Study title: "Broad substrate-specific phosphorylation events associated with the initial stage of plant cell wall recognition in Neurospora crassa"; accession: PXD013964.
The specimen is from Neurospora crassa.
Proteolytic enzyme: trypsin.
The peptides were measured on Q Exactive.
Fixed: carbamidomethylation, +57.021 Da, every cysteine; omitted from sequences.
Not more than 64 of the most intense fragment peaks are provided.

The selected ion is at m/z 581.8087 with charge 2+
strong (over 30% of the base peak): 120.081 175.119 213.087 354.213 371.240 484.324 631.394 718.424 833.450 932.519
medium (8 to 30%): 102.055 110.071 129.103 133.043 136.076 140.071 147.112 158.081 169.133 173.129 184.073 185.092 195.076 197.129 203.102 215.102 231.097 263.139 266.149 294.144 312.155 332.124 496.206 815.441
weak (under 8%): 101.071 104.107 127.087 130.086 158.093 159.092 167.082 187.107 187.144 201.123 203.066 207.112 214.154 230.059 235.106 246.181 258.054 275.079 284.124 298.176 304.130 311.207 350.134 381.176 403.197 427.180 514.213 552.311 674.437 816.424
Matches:
1) ETVDSFLPVR - almost certain, 99%
Modified residues: none
Formula: C52H83N13O17
Monoisotopic mass: 1161.6030 Da
Error: -0.1 ppm
Bond coverage: 7 of 9
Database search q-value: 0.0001
Precursor neutral mass: 1161.603 Da
Residues the ladder does not order: E1-T2, P8-V9
Peak annotations:
ion	m/z
a1	102.055
Imm-F	120.081
y1-NH3	158.093
internal-PV-CO	169.133
internal-TV-CO	173.129
y1	175.119
internal-VD-CO	187.107
internal-PV	197.129
internal-TV	201.123
internal-DS	203.066
a2	203.102
internal-SF-CO	207.112
b2-H2O	213.087
internal-VD	215.102
b2	231.097
internal-SF	235.106
b3-H2O	312.155
internal-DSF-H2O	332.124
internal-DSF	350.134
y3-NH3	354.213
y3	371.240
b4-H2O	427.180
y4	484.324
b5-H2O	514.213
y5	631.394
y6	718.424
y7-H2O	815.441
y7-NH3	816.424
y7	833.450
y8	932.519